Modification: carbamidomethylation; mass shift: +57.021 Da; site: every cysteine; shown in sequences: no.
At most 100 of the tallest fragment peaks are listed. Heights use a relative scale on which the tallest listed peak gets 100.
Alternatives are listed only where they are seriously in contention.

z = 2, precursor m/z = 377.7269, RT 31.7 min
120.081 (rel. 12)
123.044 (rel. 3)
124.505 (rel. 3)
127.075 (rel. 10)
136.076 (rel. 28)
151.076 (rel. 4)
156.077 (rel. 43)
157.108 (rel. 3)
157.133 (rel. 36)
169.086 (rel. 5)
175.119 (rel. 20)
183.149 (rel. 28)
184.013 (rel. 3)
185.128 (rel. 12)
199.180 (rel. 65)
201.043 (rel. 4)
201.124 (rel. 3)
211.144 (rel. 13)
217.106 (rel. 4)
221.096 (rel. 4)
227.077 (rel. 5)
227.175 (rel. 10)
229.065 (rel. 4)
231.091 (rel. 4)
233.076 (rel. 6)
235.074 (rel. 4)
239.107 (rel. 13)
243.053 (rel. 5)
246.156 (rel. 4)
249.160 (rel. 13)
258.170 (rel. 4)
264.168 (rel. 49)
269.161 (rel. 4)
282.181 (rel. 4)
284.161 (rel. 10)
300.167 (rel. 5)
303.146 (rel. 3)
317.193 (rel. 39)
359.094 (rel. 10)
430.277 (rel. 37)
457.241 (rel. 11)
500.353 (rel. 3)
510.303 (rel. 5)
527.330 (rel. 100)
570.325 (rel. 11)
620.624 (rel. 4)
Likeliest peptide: ALLSTLH [probable]
Mods: none | Cleavages seen: 4 of 6 | Source protein: Cyclin-G-associated kinase (GAK, O14976) | Taxon: Homo sapiens | Termini: one end was not made by the enzyme | Order not shown by the fragments: A1-L2, S4-T5
Peak annotations: {"y1": 156.077, "a2": 157.133, "b2": 185.128, "y4": 457.241, "y5": 570.325, "y2": 269.161}

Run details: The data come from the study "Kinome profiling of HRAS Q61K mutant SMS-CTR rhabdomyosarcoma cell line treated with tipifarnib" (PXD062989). The sample comes from Homo sapiens. Protease for the digest: trypsin. Instrument = Q Exactive HF; fragmentation = HCD.